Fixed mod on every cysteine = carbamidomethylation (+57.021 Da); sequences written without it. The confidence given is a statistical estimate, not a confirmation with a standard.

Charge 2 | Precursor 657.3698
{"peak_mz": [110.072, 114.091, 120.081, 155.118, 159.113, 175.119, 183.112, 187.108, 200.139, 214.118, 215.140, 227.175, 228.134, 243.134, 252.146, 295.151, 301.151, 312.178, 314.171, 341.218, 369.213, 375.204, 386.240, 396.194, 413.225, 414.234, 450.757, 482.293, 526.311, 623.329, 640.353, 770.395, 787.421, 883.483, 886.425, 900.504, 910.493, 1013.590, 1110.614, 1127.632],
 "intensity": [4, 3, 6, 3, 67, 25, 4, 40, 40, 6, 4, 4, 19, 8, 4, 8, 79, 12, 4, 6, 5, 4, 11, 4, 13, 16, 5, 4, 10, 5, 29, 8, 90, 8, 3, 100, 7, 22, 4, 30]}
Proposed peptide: SVNILFNLTHR (prob. 99%)
Molecular formula: C59H96N18O16
Calculated mass: 1312.7252 Da
Error: -0.1 ppm
Bonds covered: 9 of 10
Observed mass: 1312.725 Da
Explained peaks:
- 110.072: immonium H
- 120.081: immonium F
- 159.113: a2
- 175.119: y1
- 187.108: b2
- 200.139: internal-NI-CO
- 214.118: internal-VN
- 215.140: internal-LT
- 227.175: internal-IL
- 228.134: internal-NI
- 295.151: y2-NH3
- 301.151: b3
- 312.178: y2
- 341.218: internal-NIL
- 375.204: internal-LFN
- 386.240: a4
- 413.225: y3
- 414.234: b4
- 450.757: y7++
- 526.311: y4
- 623.329: y5-NH3
- 640.353: y5
- 770.395: y6-NH3
- 787.421: y6
- 883.483: y7-NH3
- 900.504: y7
- 1013.590: y8
- 1110.614: y9-NH3
- 1127.632: y9

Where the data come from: Conditions of this sample: run type: standard. Fragmentation was done with HCD. These are synthetic peptides, not a digest.